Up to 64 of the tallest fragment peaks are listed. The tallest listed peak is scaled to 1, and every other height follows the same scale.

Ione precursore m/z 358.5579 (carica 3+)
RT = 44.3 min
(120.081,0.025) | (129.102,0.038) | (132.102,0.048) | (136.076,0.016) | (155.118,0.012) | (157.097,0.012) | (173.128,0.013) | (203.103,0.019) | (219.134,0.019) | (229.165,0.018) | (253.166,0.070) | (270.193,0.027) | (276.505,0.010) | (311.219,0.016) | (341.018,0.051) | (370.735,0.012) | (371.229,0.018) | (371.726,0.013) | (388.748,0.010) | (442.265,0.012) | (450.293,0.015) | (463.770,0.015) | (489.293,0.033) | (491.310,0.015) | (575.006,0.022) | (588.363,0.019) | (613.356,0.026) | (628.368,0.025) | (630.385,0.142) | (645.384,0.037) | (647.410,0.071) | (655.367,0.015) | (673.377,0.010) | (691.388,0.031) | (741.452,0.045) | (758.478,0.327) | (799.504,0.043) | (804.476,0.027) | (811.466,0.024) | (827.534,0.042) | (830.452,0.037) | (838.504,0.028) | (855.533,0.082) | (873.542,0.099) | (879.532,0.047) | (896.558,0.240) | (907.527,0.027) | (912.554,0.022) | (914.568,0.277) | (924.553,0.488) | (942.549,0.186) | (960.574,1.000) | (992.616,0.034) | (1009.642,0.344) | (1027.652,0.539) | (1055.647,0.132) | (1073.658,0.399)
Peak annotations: 132.102 is y1 +L; 219.134 is y2 +S; 804.476 is y7; 960.574 is y8 +R; 270.193 is b2 +IR; 630.385 is b5 +FGR; 758.478 is b6 +K; 855.533 is b7 +P; 253.166 is b2-NH3; 613.356 is b5-NH3; 741.452 is b6-NH3; 370.735 is b6-H2O++; 371.229 is b6-NH3++; 838.504 is b7-NH3; 924.553 is b8-H2O; 827.534 is a7; 1073.658 is parent; 489.293 is int FGRK; 120.081 is immonium F
ID: IRFGRKPSL - 99%
Theoretical neutral mass: 1072.6505 Da; Matched intensity: 53%; Bond coverage: 6 of 8; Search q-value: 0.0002; Source protein: Phosphatidylinositol 3,4,5-trisphosphate-dependent Rac exchanger 1 protein (PREX1, Q8TCU6); Location: 994-1002; Species: Homo sapiens; Observed mass: 1072.652 Da; Order not shown by the fragments: F3-R5

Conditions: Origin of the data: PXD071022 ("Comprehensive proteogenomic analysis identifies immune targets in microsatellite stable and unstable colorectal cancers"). The sample comes from Homo sapiens. Conditions of this sample: material: primary tumor tissue (colon); clinical group: colorectal adenocarcinoma; extract: HLA class I peptides (W6/32 immunoprecipitation). These are peptides measured without any protease digest. Acquisition instrument: Orbitrap Ascend.